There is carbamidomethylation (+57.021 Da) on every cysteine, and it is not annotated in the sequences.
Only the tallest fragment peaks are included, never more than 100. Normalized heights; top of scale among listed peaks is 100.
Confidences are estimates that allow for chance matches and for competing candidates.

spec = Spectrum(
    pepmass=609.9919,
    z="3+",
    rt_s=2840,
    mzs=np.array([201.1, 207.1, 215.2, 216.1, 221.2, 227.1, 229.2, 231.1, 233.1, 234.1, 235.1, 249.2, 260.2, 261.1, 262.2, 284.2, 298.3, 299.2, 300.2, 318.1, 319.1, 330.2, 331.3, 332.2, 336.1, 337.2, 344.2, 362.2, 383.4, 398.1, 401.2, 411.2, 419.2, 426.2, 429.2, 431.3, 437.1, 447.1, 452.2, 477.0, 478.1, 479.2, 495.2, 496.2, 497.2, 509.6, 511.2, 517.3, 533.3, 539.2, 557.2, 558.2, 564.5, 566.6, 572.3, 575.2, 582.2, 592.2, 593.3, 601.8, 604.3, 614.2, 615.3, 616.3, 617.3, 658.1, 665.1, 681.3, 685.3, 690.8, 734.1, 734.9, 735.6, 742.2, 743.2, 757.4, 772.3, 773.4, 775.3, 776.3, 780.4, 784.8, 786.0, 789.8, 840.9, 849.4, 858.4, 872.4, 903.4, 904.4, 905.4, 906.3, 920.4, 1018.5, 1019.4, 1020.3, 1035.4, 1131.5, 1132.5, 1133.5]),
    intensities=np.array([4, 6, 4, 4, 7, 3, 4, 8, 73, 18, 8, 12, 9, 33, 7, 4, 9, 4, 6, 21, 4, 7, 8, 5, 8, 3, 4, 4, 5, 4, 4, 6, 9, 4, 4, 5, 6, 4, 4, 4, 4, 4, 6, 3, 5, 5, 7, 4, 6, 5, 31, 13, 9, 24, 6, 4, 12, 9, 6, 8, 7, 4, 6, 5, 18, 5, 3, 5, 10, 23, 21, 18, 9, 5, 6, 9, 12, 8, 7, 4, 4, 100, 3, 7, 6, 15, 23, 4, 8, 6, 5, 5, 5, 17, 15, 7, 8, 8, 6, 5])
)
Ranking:
1. IFTSFTLDMSKPEAIK [confident, 99%]
Precursor error: +2.8 ppm
Explained intensity: 46%
Cleavages seen: 13 of 15
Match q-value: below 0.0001
Source protein: 2-dehydro-3-deoxy-D-gluconate 5-dehydrogenase (kduD, P50842)
Organism: Bacillus subtilis
Fragment assignments:
y2 +IK 260.2
y3 +A 331.3
y5 +PE 557.2
y6 +K 685.3
y7 +S 772.3
y8 +M 903.4
y8(2+) 452.2
y9 +D 1018.5
y10 +L 1131.5
y11(2+) +T 617.3
y12(2+) +F 690.8
y13(2+) +S 734.1
y15(2+) +FT 858.4
b2 +IF 261.1
b3 +T 362.2
a2 233.1
y10(2+) or y15-H2O(3+) 566.6
b14(2+) or y14(2+) 784.8
y5 M+1 558.2
y10 M+1 1132.5

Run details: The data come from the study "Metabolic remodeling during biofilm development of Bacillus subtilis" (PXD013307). Species: Bacillus subtilis subsp. subtilis NCIB 3610 = ATCC 6051 = DSM 10. The sample: strain: NCIB 3610; material: pellicle biofilm cells; time: 32 h. Proteins were subjected to digestion with trypsin. How were the ions fragmented? By HCD. Fragment tolerance: 0.5 m/z.